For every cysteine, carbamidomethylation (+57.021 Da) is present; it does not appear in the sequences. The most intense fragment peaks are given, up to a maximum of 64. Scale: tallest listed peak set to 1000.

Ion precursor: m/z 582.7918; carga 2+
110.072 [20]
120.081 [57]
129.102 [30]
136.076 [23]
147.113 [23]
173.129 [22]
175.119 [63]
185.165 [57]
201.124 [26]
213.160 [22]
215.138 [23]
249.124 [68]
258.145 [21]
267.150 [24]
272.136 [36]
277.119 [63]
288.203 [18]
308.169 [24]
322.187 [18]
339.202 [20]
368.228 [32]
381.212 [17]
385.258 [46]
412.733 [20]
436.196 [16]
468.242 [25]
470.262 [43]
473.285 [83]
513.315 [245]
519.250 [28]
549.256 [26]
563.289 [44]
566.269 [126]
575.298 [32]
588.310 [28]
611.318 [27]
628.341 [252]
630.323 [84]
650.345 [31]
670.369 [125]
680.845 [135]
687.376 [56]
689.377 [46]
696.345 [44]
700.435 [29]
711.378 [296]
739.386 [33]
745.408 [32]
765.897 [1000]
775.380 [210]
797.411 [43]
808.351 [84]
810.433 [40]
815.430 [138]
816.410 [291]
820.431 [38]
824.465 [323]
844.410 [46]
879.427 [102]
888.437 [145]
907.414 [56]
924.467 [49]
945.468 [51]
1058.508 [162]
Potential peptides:
* FEIM(ox)DGAPIR, very strong, 99%
Modified residues: oxidation on M4 | Elemental formula: C51H81N13O16S | Theoretical neutral mass: 1163.5645 Da | Mass error: +3.9 ppm | Explained intensity: 31% | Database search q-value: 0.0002
Matched peaks: 175.119 y1, 288.203 y2, 385.258 y3, 513.315 y5, 628.341 y6, 775.380 y7, 277.119 b2, 368.228 y3-NH3, 611.318 y6-NH3, 711.378 y7-CH4SO, 824.465 y8-CH4SO, 249.124 a2, 120.081 imm F
Likely interfering peptide: LVGLTGTREEVDQVAR, charge 3, m/z 581.65; its peaks: 213.160 b2, 473.285 y4, 588.310 y5, 687.376 y6, 945.468 y8

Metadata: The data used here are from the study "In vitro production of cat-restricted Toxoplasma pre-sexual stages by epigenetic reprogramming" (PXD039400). Organisms in this study: Homo sapiens and Toxoplasma gondii RH. Experimental condition: strain: RH AP2XII-1 mAID / AP2XI-2 mAID; material: infected human foreskin fibroblast cells; genotype: AP2XII-1 and AP2XI-2 conditional double knockdown (auxin-inducible degron); treatment: indole-3-acetic acid (AP2 depletion); time: 48 h; medium: DMEM with 10% fetal bovine serum. The peptides result from digestion with trypsin. Acquisition was done on Q Exactive HF.